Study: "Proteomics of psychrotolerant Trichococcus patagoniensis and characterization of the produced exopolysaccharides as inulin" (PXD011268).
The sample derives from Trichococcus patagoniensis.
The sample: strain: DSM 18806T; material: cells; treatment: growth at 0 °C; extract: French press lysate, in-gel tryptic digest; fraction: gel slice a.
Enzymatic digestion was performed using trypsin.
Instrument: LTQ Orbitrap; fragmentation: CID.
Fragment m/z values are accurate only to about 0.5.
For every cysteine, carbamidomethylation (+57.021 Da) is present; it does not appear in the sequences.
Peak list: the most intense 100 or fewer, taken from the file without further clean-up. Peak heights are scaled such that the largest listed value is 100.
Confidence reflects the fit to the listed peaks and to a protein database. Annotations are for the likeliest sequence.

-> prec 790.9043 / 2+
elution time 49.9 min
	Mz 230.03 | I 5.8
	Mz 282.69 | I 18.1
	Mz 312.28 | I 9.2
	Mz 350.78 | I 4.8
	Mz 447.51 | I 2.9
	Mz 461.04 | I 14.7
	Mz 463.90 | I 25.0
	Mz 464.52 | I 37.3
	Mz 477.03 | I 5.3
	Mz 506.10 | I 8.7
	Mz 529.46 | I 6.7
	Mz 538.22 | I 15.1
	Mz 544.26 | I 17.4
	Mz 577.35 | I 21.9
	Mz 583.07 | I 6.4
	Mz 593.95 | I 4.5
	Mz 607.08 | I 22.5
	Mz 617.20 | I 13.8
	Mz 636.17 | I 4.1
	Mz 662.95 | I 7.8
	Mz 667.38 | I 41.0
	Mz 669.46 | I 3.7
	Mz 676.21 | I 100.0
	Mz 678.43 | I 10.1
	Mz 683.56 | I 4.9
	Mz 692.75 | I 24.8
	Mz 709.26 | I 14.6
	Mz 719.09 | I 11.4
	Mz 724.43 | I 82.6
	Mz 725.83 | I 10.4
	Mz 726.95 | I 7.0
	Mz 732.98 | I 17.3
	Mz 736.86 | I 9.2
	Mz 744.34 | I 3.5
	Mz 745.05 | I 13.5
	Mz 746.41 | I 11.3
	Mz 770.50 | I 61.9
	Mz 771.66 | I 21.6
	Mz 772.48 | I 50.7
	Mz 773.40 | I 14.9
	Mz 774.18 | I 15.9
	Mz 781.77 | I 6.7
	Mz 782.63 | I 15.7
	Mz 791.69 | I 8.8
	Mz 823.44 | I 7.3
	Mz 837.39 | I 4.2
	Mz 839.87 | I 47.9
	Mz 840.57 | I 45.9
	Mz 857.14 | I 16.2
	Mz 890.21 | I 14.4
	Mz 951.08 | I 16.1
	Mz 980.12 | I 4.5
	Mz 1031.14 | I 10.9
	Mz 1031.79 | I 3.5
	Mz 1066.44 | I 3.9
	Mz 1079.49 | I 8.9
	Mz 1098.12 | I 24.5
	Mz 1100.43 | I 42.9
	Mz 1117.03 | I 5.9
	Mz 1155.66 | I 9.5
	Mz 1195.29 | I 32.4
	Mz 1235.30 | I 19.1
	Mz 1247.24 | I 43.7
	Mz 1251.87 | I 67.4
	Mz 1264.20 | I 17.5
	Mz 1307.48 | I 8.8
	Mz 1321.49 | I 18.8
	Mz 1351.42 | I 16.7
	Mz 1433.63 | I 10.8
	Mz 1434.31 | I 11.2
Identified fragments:
* 463.90 = y4+
* 577.35 = y5+
* 724.43 = y6+
* 837.39 = y7+
* 1066.44 = y9+
* 1195.29 = y10+
* 1351.42 = y12+
* 676.21 = y12++
* 230.03 = b2+
* 744.34 = b7+
* 857.14 = b8+
* 1264.20 = b11+
* 1321.49 = b12+
* 1434.31 = b13+
* 667.38 = y12-H2O++
* 781.77 = prec-H2O++
Hits:
1. DNVGEDNIFIFGLK, almost certain
PTMs: none | Elemental formula: C72H109N17O23 | Monoisotopic mass: 1579.7882 Da | Share of listed intensity explained: 31% | Cleavages seen: 10 of 13 | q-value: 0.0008 | Source protein: Alpha-1,4 glucan phosphorylase (C8U37_105122, A0A2T5IN29) | Organism: Trichococcus patagoniensis | Residues whose order the peaks leave open: D1-N2, V3-G4, D6-N7